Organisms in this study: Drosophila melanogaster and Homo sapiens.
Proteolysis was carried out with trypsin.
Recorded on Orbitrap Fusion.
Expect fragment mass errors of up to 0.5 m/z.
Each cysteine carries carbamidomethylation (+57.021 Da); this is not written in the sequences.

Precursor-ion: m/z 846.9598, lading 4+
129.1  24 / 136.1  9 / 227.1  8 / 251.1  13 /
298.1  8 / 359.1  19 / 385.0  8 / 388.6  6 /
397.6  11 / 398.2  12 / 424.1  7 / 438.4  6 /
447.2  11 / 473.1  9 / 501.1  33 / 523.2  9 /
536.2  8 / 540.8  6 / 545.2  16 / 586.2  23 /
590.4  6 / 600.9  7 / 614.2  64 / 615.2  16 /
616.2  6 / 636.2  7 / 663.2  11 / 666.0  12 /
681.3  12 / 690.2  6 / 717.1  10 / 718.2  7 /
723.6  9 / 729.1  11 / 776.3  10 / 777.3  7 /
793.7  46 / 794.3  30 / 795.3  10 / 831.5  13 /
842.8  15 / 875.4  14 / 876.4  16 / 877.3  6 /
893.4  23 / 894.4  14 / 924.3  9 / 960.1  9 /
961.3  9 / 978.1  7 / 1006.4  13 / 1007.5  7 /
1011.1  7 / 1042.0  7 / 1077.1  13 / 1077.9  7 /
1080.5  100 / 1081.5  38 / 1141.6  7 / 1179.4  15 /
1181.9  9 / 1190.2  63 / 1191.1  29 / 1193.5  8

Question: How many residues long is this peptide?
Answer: Peptide length = 30 residues.

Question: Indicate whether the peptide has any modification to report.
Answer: Negative.

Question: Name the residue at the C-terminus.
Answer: K (lysine).

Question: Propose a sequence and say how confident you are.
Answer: ELKPNVLVIPEAYTKPHPSAPNLFIEQPDK
Match confidence: firm

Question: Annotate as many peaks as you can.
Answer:
mz,ion
129.1,y1-H2O
136.1,Y immonium
359.1,y3
397.6,b7²⁺
447.2,b8²⁺
636.2,y11²⁺
663.2,b6-H2O
681.3,b6
729.1,y6 or b20³⁺
776.3,b7-H2O
793.7,y21³⁺
794.3,b7
795.3,b7+i
875.4,b8-H2O
876.4,y7
877.3,y7+i
893.4,b8
894.4,b8+i
960.1,y17²⁺
1006.4,b9
1007.5,b9+i
1077.1,y19²⁺
1080.5,b29³⁺
1190.2,y21²⁺

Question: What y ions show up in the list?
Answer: y3, y7, y11, y17, y19 and y21.

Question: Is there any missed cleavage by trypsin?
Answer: No.

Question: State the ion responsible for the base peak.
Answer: Peak m/z 1080.5 -> b29³⁺: the first 29 residues (ELKPNVLVIPEAYTKPHPSAPNLFIEQPD), charge 3+.

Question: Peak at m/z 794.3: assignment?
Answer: m/z: 794.3 | Ion: b7 | Description: the first 7 residues (ELKPNVL), charge 1+